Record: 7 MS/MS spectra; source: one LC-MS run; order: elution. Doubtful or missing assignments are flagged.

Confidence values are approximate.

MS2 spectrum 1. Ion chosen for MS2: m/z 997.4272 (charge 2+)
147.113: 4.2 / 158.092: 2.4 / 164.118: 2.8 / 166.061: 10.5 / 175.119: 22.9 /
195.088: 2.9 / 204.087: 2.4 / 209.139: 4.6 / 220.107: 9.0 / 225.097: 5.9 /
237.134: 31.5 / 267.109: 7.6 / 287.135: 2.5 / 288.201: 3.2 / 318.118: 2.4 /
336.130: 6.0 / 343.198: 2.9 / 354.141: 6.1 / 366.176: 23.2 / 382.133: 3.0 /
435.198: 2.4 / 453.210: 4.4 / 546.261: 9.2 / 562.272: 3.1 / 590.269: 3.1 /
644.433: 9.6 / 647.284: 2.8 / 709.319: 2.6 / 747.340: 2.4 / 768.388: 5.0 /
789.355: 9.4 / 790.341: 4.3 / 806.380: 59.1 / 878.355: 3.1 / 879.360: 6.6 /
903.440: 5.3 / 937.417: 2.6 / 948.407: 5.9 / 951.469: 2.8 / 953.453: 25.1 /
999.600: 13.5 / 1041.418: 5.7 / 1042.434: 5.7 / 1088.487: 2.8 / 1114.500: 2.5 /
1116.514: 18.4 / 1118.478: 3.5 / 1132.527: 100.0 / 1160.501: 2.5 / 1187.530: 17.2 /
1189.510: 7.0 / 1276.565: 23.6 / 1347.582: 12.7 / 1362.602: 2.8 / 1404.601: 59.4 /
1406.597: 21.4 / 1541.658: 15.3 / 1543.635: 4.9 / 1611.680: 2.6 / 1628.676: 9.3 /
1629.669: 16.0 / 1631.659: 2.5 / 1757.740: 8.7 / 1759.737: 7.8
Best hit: VHESHGC(+57.02)AYFPYGGQER - 90%
Peak assignments: 158.092 (y1-NH3), 175.119 (y1), 195.088 (int(HG)), 209.139 (a2), 225.097 (int(SH)), 237.134 (b2), 267.109 (int(HE)), 287.135 (y2-NH3), 336.130 (int(HES-H2O)), 354.141 (int(HES)), 366.176 (b3), 435.198 (b4-H2O), 453.210 (b4), 546.261 (y5), 562.272 (a5), 590.269 (b5), 647.284 (b6), 709.319 (y6), 789.355 (y7-NH3), 806.380 (y7), 878.355 (b8), 879.360 (y15^2), 953.453 (y8), 1041.418 (b9), 1116.514 (y9), 1187.530 (y10), 1347.582 (y11), 1404.601 (y12), 1541.658 (y13), 1611.680 (y14-NH3), 1628.676 (y14), 1629.669 (y14 isotope), 1757.740 (y15)

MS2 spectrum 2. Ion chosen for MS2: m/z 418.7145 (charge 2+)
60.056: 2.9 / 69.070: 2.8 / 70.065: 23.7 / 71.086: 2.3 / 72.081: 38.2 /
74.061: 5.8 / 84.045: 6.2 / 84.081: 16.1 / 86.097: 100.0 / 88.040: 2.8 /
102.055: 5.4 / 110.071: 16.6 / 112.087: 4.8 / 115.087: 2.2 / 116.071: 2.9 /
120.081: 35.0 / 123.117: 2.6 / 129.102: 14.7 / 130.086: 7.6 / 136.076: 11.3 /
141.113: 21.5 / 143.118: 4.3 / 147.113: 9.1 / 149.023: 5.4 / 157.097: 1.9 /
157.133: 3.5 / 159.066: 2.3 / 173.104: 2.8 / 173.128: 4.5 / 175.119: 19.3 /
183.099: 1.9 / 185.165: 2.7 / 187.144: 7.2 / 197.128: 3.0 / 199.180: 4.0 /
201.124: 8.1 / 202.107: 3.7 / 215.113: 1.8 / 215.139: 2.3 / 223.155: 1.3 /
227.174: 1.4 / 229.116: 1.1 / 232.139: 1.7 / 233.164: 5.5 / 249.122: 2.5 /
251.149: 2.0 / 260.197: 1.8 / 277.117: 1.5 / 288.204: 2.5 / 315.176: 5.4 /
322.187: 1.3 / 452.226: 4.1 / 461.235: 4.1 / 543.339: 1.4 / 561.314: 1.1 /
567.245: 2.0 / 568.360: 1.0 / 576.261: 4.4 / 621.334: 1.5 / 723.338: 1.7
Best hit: LFAEDGGK - 60% or anything else - 40%
Peak assignments: 84.045 (imm(E-H2O)), 84.081 (imm(K-NH3)), 86.097 (imm(L/I)), 88.040 (imm(D)), 102.055 (imm(E)), 120.081 (imm(F)), 129.102 (y1-H2O), 130.086 (y1-NH3), 147.113 (y1), 233.164 (a2), 461.235 (b4), 576.261 (b5), 723.338 (y7)

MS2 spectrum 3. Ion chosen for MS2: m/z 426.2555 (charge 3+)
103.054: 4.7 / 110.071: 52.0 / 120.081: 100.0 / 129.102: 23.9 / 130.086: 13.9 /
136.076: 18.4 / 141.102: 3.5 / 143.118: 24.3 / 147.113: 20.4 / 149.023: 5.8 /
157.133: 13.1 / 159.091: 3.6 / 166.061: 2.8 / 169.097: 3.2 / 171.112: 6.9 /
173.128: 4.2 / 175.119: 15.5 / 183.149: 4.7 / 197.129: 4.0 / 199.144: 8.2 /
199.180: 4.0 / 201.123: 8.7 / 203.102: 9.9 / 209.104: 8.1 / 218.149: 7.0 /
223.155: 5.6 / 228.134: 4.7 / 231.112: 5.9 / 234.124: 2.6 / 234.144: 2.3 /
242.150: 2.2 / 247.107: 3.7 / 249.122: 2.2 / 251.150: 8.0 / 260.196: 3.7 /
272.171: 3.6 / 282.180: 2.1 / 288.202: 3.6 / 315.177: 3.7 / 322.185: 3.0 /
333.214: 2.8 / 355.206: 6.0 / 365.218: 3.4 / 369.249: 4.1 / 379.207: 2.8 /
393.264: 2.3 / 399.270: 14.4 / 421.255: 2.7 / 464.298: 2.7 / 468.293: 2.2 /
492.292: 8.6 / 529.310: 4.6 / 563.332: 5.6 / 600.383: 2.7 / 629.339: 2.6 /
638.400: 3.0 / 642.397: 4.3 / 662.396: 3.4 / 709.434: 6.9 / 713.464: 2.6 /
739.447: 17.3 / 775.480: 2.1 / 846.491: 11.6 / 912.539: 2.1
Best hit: FGILHAAVIHAK - 99%
Peak assignments: 110.071 (imm(H)), 120.081 (imm(F)), 129.102 (y1-H2O), 130.086 (y1-NH3), 143.118 (int(GI-CO)), 147.113 (y1), 171.112 (int(GI)), 201.123 (y2-NH3), 209.104 (int(HA)), 218.149 (y2), 223.155 (int(LH-CO)), 242.150 (int(AAV)), 251.150 (int(LH)), 322.185 (int(LHA)), 355.206 (y3), 379.207 (int(HAAV)), 421.255 (int(GILH)), 468.293 (y4), 638.400 (y6), 709.434 (y7), 846.491 (y8)

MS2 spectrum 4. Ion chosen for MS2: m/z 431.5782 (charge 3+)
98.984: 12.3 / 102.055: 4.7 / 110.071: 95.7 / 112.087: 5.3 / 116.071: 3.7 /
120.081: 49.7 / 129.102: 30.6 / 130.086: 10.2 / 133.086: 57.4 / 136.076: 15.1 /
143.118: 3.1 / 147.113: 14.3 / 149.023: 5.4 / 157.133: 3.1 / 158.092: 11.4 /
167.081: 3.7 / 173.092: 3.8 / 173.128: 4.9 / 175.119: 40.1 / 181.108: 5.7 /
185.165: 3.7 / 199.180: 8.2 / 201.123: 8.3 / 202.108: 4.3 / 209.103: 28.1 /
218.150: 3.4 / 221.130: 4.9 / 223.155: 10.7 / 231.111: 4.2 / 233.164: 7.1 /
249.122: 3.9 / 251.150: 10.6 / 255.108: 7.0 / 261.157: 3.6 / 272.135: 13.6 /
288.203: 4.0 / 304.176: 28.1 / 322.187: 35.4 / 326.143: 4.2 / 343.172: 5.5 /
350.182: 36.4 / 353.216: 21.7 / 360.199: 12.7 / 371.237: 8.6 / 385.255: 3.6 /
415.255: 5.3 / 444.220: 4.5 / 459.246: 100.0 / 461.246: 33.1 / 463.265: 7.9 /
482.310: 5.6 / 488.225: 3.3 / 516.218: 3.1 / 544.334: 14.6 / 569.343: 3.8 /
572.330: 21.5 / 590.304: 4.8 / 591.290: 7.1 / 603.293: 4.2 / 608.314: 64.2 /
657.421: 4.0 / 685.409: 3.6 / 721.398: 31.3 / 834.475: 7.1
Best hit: HALHLLFTANR - 99%
Peak assignments: 110.071 (imm(H)), 112.087 (imm(R-NH3)), 120.081 (imm(F)), 158.092 (y1-NH3), 173.092 (int(TA)), 175.119 (y1), 181.108 (a2), 209.103 (b2), 221.130 (int(FT-CO)), 223.155 (int(LH-CO)), 231.111 (int(FT-H2O)), 233.164 (int(LF-CO)), 249.122 (int(FT)), 251.150 (int(LH)), 261.157 (int(LF)), 272.135 (y2-NH3), 304.176 (b3-H2O), 322.187 (b3), 343.172 (y3-NH3), 360.199 (y3), 444.220 (y4-NH3), 459.246 (b4), 461.246 (y4), 544.334 (a5), 572.330 (b5), 590.304 (y5-H2O), 591.290 (y5-NH3), 608.314 (y5), 657.421 (a6), 685.409 (b6), 721.398 (y6), 834.475 (y7)

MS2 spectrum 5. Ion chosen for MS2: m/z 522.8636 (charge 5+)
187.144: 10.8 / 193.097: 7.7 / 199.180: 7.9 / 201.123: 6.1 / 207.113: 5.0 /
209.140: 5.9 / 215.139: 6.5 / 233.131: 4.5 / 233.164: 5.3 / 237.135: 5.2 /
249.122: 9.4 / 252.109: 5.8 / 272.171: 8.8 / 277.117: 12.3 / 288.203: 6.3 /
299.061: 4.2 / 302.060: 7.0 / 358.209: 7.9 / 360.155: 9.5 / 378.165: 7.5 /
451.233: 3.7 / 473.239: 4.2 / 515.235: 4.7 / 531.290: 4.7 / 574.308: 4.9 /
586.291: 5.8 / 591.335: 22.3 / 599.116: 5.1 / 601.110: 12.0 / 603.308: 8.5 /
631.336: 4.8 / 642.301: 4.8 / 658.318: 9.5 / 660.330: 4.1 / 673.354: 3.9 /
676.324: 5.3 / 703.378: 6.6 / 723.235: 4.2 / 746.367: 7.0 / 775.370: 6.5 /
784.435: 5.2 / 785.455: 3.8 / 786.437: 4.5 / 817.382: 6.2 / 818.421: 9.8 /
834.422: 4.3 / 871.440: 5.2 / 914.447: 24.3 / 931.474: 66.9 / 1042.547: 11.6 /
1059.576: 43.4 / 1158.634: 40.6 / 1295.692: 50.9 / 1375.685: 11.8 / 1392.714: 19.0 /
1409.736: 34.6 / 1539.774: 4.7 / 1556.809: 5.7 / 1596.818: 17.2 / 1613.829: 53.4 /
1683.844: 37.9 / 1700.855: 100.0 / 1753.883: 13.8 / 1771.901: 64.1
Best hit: FETLAGGYASGFNHVKPNEYRPR - 99%
Peak assignments: 187.144 (int(TL-CO)), 209.140 (int(HV-CO)), 215.139 (int(TL)), 237.135 (int(HV)), 249.122 (a2), 252.109 (int(NH)), 272.171 (y2), 277.117 (b2), 360.155 (b3-H2O), 378.165 (b3), 473.239 (b4-H2O), 574.308 (y4-NH3), 591.335 (y4), 658.318 (b7-H2O), 676.324 (b7), 834.422 (y6), 914.447 (y7-NH3), 931.474 (y7), 1042.547 (y8-NH3), 1059.576 (y8), 1158.634 (y9), 1295.692 (y10), 1392.714 (y11-NH3), 1409.736 (y11), 1539.774 (y12-NH3), 1556.809 (y12), 1596.818 (y13-NH3), 1613.829 (y13), 1683.844 (y14-NH3), 1700.855 (y14), 1753.883 (y15-H2O), 1771.901 (y15)

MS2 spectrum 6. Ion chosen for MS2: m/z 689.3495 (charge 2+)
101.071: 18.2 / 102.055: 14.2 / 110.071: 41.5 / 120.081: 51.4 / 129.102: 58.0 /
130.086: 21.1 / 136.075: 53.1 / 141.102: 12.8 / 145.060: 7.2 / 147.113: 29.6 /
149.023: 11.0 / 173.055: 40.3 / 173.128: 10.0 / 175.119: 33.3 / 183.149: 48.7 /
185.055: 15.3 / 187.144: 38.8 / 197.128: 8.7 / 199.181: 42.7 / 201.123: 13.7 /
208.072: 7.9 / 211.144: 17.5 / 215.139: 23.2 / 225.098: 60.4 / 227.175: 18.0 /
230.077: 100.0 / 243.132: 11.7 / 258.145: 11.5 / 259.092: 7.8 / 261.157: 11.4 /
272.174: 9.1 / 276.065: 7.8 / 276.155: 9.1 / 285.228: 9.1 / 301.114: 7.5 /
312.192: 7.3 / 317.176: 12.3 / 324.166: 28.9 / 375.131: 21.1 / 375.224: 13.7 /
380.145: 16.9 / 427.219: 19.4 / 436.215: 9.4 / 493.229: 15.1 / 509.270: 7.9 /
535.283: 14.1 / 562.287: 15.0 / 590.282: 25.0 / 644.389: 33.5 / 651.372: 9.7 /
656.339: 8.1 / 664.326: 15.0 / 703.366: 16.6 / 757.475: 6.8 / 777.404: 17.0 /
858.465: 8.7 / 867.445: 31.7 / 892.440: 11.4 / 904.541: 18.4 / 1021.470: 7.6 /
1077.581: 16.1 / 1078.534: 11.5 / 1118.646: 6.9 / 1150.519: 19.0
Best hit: DGGAPITDYIVEK - 99%
Peak assignments: 102.055 (imm(E)), 129.102 (y1-H2O), 130.086 (y1-NH3), 136.075 (imm(Y)), 145.060 (a2), 147.113 (y1), 173.055 (b2), 230.077 (b3), 258.145 (y2-H2O), 276.155 (y2), 301.114 (b4), 312.192 (int(PIT)), 375.224 (y3), 380.145 (int(TDY)), 427.219 (int(PITD)), 493.229 (int(ITDY)), 590.282 (int(PITDY)), 651.372 (y5), 703.366 (int(PITDYI)), 867.445 (y7), 1077.581 (y9)

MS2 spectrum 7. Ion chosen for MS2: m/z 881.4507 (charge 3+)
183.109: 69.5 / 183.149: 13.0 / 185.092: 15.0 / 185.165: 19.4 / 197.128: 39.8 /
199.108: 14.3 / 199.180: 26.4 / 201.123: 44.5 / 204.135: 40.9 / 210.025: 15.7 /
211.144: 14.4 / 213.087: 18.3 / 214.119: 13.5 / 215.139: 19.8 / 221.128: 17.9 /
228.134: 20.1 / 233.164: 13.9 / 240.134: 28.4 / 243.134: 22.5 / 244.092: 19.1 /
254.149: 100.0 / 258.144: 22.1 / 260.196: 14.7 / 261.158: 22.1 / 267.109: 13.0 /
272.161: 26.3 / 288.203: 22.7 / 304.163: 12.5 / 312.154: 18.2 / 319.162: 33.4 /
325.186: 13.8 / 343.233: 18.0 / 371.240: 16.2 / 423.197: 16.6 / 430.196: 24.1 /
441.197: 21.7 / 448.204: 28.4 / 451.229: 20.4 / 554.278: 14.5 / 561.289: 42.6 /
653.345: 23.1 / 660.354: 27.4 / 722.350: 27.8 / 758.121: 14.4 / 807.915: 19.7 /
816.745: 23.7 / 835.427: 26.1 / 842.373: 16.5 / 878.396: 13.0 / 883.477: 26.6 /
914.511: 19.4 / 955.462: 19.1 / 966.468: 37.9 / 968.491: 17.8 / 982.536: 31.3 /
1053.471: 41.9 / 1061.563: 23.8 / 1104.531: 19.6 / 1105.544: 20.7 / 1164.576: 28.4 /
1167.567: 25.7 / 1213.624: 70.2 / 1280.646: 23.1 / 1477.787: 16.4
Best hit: LSAVYGGTYM(+15.99)LEKPVDEIVIEDGK - 90%
Peak assignments: 201.123 (b2), 204.135 (y2), 240.134 (int(SAV-H2O)), 254.149 (b3-H2O), 258.144 (int(SAV)), 272.161 (b3), 312.154 (int(PVD)), 319.162 (y3), 430.196 (y4-H2O), 441.197 (int(PVDE)), 448.204 (y4), 561.289 (y5), 660.354 (y6), 1213.624 (y11)

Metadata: The sample is from Schistosoma mansoni. The sample: material: male posterior third (back end); time: adult, 45 days after mouse infection; sex: male. Peptides were produced with trypsin as the protease.